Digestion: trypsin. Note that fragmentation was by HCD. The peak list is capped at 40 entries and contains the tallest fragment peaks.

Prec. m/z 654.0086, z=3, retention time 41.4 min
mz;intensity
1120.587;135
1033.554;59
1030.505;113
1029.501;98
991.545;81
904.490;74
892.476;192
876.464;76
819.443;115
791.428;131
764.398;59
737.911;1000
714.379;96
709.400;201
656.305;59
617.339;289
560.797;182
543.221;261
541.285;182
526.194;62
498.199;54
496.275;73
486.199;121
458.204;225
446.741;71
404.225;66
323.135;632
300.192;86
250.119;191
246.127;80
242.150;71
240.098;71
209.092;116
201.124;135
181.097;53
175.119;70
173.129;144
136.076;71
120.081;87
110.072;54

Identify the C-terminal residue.
Arginine, symbol R.

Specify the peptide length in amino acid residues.
17 residues in total.

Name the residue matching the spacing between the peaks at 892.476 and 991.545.
A residue mass of 99.068, that of valine (V), matches the observed gap of 99.069.

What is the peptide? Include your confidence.
- (-17.03)-QPNYGLAIEVTHLHQTR, 0.99

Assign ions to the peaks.
- imm H, 110.072
- imm Y, 136.076
- internal VT-CO, 173.129
- y1, 175.119
- a2, 181.097
- internal VT, 201.124
- b2, 209.092
- internal GLA, 242.150
- b3, 323.135
- y3, 404.225
- y7^2, 446.741
- a4, 458.204
- b4, 486.199
- y8^2, 496.275
- b5-NH3, 526.194
- y4, 541.285
- b5, 543.221
- y9^2, 560.797
- y10^2, 617.339
- b6, 656.305
- y12^2, 709.400
- y13^2, 737.911
- y6, 791.428
- y14^2, 819.443
- y15^2, 876.464
- y7, 892.476
- y8, 991.545
- y9, 1120.587